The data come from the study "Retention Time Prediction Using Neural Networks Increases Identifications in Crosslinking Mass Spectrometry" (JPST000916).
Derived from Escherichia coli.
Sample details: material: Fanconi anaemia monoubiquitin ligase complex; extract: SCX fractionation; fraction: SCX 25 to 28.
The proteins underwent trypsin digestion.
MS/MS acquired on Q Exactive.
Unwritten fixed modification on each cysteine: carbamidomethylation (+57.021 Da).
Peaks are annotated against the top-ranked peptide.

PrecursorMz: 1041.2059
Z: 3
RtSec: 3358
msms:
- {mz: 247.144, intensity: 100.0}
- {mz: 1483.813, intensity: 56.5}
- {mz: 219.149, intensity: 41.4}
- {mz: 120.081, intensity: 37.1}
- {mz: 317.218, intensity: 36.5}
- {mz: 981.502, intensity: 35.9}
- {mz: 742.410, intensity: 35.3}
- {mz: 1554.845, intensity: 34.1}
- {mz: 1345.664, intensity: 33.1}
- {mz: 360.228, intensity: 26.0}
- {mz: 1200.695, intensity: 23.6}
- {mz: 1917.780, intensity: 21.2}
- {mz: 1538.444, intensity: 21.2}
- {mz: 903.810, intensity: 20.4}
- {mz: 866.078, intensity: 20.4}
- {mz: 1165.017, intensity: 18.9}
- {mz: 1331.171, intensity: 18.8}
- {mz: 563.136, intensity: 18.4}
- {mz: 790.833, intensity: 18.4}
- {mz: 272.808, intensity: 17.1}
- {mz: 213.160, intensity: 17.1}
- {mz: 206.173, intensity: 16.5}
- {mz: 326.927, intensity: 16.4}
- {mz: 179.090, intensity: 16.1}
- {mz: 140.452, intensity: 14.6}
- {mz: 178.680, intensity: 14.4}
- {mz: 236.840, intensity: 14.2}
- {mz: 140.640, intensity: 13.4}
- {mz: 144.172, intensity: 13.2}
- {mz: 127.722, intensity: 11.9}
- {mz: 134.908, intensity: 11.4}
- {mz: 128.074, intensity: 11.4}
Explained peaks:
ion	m/z
b2	247.144
y14	1483.813
a2	219.149
imm F	120.081
y3	317.218
y14 2+	742.410
y15	1554.845
b3	360.228
y11	1200.695
int(VL)	213.160
Peptide: FVLLTSGATVADYNDAPADAQQSEVLKGLK (possible)
Measured neutral mass: 3120.596 Da